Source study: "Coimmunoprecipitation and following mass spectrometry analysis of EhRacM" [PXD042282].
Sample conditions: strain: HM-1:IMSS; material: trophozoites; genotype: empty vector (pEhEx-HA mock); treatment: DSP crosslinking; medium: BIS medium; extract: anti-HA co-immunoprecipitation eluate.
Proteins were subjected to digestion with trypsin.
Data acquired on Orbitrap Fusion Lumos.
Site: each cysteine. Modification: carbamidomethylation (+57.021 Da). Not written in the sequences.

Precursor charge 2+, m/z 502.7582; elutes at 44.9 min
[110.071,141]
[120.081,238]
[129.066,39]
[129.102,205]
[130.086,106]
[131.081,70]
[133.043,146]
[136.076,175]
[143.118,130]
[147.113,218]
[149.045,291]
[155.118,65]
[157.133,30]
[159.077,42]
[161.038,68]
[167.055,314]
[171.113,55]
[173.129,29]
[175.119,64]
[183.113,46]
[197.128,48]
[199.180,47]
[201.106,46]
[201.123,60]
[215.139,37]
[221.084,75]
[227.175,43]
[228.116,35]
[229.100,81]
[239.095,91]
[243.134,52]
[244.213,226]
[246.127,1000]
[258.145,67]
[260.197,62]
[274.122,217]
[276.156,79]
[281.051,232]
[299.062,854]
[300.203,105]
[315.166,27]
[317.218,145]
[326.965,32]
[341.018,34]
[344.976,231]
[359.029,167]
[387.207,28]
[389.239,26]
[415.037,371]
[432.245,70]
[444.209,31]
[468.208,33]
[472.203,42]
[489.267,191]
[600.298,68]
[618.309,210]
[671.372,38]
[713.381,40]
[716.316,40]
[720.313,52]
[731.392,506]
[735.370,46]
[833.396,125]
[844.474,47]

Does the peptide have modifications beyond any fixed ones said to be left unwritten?
Yes, specifically deamidation on N6.

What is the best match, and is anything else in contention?
CIIEGN[Deamidated]GIK
How sure: 99%

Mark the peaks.
129.10 -> y1-H2O; 130.09 -> y1-NH3; 133.04 -> a1; 147.11 -> y1; 246.13 -> a2; 260.20 -> y2; 274.12 -> b2; 317.22 -> y3; 387.21 -> b3; 432.25 -> y4; 489.27 -> y5; 600.30 -> y6-H2O; 618.31 -> y6; 713.38 -> y7-H2O; 731.39 -> y7; 844.47 -> y8

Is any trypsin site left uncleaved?
Zero.